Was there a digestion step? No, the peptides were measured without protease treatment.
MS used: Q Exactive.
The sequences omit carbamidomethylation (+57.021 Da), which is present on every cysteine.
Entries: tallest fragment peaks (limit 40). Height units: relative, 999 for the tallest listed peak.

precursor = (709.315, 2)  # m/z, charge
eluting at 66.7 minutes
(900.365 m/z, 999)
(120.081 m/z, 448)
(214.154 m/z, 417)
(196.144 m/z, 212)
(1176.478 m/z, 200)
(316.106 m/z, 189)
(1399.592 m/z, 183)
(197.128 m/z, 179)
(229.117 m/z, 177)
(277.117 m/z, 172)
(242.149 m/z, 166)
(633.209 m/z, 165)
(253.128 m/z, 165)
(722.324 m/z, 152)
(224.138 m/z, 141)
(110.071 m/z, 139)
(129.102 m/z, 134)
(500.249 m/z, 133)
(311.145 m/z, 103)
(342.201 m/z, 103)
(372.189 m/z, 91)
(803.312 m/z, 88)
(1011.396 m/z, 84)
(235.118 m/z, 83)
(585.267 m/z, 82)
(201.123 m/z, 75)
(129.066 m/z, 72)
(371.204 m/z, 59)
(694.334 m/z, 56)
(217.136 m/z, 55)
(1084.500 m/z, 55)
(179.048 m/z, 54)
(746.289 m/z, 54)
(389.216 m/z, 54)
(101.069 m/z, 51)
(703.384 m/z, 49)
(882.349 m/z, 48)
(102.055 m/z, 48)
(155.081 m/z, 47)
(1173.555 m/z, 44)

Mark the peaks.
101.069 = a1, 102.055 = immonium E, 110.071 = immonium H, 120.081 = immonium F, 155.081 = int. PG, 179.048 = y1, 214.154 = a2, 224.138 = b2-18, 242.149 = b2, 277.117 = int. FE, 316.106 = y2, 371.204 = b3-18, 372.189 = b3-17, 389.216 = b3, 500.249 = b4-18, 585.267 = int. PGLGME, 633.209 = y5, 746.289 = y6, 803.312 = y7, 882.349 = y8-18, 900.365 = y8, 1011.396 = y9-18, 1084.500 = b10-18, 1176.478 = y10

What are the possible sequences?
* QIFEPGLGMEHC (secure)